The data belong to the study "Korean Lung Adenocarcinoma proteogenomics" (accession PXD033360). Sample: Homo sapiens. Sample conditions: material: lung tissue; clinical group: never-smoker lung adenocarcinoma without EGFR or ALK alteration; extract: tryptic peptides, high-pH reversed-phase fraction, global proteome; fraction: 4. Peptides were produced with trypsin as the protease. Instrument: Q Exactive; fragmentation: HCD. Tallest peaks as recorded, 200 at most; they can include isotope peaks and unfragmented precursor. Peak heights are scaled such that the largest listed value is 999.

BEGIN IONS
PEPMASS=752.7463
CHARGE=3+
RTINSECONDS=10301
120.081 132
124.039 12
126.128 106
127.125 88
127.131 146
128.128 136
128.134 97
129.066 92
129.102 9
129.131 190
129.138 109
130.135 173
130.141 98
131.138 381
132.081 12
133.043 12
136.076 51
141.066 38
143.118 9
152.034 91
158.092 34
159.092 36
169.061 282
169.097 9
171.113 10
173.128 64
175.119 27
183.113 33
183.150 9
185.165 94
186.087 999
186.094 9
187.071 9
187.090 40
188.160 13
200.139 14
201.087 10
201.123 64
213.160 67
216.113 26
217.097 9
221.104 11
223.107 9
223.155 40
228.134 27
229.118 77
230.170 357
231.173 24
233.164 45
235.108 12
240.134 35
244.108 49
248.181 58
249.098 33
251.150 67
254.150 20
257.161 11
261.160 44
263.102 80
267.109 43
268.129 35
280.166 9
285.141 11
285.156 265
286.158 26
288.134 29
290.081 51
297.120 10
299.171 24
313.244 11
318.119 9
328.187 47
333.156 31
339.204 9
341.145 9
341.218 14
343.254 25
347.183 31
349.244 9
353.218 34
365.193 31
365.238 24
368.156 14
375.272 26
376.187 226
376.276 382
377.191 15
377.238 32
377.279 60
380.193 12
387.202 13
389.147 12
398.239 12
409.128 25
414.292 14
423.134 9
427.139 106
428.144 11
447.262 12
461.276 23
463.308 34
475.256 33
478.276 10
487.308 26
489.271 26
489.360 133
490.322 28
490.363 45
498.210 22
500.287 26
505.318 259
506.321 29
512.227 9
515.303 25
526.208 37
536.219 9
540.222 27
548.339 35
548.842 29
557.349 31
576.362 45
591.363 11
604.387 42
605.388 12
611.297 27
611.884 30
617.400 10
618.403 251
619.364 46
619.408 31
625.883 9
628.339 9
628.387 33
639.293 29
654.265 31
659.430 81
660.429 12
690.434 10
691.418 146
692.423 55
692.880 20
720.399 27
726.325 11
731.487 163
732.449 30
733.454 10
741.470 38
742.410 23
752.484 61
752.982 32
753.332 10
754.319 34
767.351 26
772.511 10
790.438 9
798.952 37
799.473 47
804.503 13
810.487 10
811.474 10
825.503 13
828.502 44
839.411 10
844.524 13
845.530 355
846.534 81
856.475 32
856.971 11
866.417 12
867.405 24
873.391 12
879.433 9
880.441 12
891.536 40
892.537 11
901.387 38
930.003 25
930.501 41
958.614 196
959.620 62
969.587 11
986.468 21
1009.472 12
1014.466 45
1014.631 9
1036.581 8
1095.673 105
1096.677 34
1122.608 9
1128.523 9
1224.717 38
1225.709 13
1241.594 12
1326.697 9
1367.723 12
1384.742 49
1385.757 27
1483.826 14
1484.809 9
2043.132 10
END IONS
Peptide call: GQVLFDLVC[+57.0215]EHLNLLEK[+229.1629] - confident
Mods: carbamidomethylation on C9 and a TMT 6/10/11-plex tag on K17; Formula: C99[13C]4H167N24[15N]O29S; Explained intensity: 72%; Source protein: Band 4.1-like protein 1 (EPB41L1, Q9H4G0); Protein positions: 119-135; Protein's organism: Homo sapiens; Neutral mass: 2255.217 Da; Residues whose order the peaks leave open: G1-Q2, F5-D6
Peak assignments:
* 120.081 = imm. F
* 126.128 = reporter
* 127.125 = reporter
* 127.131 = reporter
* 128.128 = reporter
* 128.134 = reporter
* 129.131 = reporter
* 129.138 = reporter
* 130.135 = reporter
* 130.141 = reporter
* 131.138 = reporter
* 133.043 = imm. C(cam)
* 158.092 = a2+
* 169.061 = b2-NH3+
* 185.165 = internal VL-CO
* 186.087 = b2+
* 187.090 = b2+ 13C
* 200.139 = internal QV-CO
* 201.123 = internal DL-CO
* 213.160 = internal VL
* 223.155 = internal HL-CO
* 228.134 = internal QV
* 229.118 = internal DL
* 230.170 = whole tag
* 231.173 = whole tag 13C
* 233.164 = internal LF-CO
* 235.108 = internal FD-CO
* 249.098 = internal EH-H2O
* 251.150 = internal HL
* 257.161 = a3+
* 261.160 = internal LF
* 263.102 = internal FD
* 267.109 = internal EH
* 268.129 = b3-NH3+
* 285.156 = b3+
* 286.158 = b3+ 13C
* 290.081 = internal C[+57.0215]E
* 328.187 = internal DLV
* 341.218 = internal QVL
* 365.193 = internal HLN
* 376.187 = internal LFD
* 376.276 = y1+
* 377.191 = internal LFD 13C
* 377.279 = y1+ 13C
* 380.193 = internal EHL
* 389.147 = internal VC[+57.0215]E
* 398.239 = b4+
* 409.128 = internal C[+57.0215]EH-H2O
* 427.139 = internal C[+57.0215]EH
* 428.144 = internal C[+57.0215]EH 13C
* 475.256 = internal VLFD
* 478.276 = internal HLNL
* 487.308 = y2-H2O+
* 489.271 = internal LFDL
* 505.318 = y2+
* 506.321 = y2+ 13C
* 526.208 = internal VC[+57.0215]EH
* 540.222 = internal C[+57.0215]EHL
* 548.339 = y7++
* 548.842 = y7++ 13C
* 618.403 = y3+
* 619.408 = y3+ 13C
* 692.880 = y9++
* 731.487 = y4+
* 742.410 = y10++
* 790.438 = y11-NH3++
* 798.952 = y11++
* 828.502 = y5-NH3+
* 845.530 = y5+
* 846.534 = y5+ 13C
* 930.003 = y13++
* 930.501 = y13++ 13C
* 958.614 = y6+
* 959.620 = y6+ 13C
* 1095.673 = y7+
* 1096.677 = y7+ 13C
* 1224.717 = y8+
* 1367.723 = y9-NH3+
* 1384.742 = y9+
* 1385.757 = y9+ 13C
* 1483.826 = y10+